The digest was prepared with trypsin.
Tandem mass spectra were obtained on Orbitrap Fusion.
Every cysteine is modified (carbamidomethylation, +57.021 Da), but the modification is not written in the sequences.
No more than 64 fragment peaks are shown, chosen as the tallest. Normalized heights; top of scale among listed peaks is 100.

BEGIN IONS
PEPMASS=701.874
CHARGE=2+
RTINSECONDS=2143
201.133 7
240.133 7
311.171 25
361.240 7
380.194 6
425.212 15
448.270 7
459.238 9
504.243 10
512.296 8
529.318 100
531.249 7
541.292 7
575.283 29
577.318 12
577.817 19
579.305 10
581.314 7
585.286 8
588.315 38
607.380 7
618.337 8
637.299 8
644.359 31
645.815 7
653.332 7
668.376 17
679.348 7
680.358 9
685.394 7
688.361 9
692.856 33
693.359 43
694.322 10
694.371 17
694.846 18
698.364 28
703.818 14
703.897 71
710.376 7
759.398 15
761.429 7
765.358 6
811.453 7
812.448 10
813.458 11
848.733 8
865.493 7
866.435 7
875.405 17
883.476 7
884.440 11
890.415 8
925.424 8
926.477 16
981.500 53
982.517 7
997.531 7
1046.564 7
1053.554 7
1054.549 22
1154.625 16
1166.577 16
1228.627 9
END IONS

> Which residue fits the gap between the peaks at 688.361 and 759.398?
The step is 71.037; alanine (A) has residue mass 71.037 and matches it.

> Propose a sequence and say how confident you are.
* DIFQAIADPTRR (99%)

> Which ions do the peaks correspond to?
| m/z | ion |
|---|---|
| 529.318 | y4 |
| 504.243 | b4 |
| 575.283 | b5 |
| 688.361 | b6 |
| 759.398 | b7 |
| 1228.627 | b11 |
| 512.296 | y4-NH3 |
| 698.364 | y6-NH3 |
| 811.453 | y7-NH3 |
| 579.305 | y10-NH3++ |
| 693.359 | prec-NH3++ |

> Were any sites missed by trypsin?
1 missed, following R11.

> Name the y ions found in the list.
y4.